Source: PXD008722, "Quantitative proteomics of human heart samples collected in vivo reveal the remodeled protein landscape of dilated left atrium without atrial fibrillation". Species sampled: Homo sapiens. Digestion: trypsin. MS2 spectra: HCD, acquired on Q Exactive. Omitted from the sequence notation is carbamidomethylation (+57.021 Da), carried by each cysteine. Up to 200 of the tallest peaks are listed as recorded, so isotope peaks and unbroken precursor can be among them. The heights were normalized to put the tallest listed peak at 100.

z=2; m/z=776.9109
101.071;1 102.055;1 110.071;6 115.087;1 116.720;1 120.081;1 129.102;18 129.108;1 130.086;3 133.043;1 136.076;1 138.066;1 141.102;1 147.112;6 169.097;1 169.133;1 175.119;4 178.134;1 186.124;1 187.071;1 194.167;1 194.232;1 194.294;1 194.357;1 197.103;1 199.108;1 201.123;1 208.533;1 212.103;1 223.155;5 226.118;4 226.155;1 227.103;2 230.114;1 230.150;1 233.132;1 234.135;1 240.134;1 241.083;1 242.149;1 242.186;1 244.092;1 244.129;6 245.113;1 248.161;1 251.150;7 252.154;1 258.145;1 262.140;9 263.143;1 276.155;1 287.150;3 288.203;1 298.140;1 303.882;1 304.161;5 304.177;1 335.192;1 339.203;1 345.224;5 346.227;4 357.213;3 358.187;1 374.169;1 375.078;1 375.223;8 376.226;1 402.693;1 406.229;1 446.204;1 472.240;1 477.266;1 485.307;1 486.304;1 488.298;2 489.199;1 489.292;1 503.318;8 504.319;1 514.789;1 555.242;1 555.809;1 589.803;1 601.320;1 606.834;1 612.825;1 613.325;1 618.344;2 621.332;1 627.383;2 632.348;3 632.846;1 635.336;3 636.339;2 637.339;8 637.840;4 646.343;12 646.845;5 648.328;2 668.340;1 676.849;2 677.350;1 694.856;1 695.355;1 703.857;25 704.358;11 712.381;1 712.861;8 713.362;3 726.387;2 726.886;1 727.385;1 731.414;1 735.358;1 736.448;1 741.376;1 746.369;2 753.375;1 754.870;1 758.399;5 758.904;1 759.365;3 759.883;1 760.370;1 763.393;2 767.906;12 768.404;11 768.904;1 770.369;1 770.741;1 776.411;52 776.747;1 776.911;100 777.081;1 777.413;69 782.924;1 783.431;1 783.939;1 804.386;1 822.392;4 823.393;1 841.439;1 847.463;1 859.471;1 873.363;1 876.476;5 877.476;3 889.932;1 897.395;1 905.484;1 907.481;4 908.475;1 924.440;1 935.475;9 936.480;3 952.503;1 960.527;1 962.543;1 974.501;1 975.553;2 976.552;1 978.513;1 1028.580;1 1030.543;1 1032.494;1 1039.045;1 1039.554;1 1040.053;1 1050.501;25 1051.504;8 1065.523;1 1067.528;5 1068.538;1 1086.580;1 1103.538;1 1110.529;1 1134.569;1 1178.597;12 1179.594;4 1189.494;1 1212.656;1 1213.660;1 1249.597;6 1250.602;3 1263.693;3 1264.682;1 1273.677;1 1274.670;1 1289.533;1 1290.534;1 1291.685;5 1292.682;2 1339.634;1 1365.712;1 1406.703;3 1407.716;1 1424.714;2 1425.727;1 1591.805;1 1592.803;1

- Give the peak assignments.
    147.112 y1 +K
  262.140 y2 +D
  375.223 y3 +L
  503.318 y4 +K
  618.344 y5 +D
  905.484 y8 +SSI
  1065.523 y9 +C
  304.177 b2 +FR
  488.298 b4 +AI
  648.328 b5 +C
  735.358 b6 +S
  822.392 b7 +S
  935.475 b8 +I
  1050.501 b9 +D
  1178.597 b10 +K
  589.803 b10++
  1291.685 b11 +L
  646.343 b11++
  1406.703 b12 +D
  703.857 b12++
  129.102 y1-H2O
  130.086 y1-NH3
  244.129 y2-H2O
  245.113 y2-NH3
  357.213 y3-H2O
  485.307 y4-H2O
  601.320 y5-NH3
  287.150 b2-NH3
  358.187 b3-NH3
  804.386 b7-H2O
  402.693 b7-H2O++
  1032.494 b9-H2O
  1273.677 b11-H2O
  637.339 b11-H2O++
  694.856 b12-H2O++
  907.481 a8
  1263.693 a11
  767.906 prec-H2O++
  776.911 prec++
  201.123 int(SI)
  242.186 int(KL)
  472.240 int(DKLD)
  120.081 imm(F)
  133.043 imm(C(cam))
  263.143 y2 iso1
  376.226 y3 iso1
  504.319 y4 iso1
  637.840 b11-H2O++ iso1
  646.845 b11++ iso1
  695.355 b12-H2O++ iso1
  704.358 b12++ iso1
  768.404 prec-H2O++ iso1
  768.904 prec-H2O++ iso2
  777.413 prec++ iso1
  823.393 b7 iso1
  936.480 b8 iso1
  1051.504 b9 iso1
  1179.594 b10 iso1
  1274.670 b11-H2O iso1
  1292.682 b11 iso1
  1407.716 b12 iso1

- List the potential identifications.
  FRAICSSIDKLDK 99%

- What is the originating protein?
  Histidine--tRNA ligase, mitochondrial (HARS2, P49590), residues 232 to 244.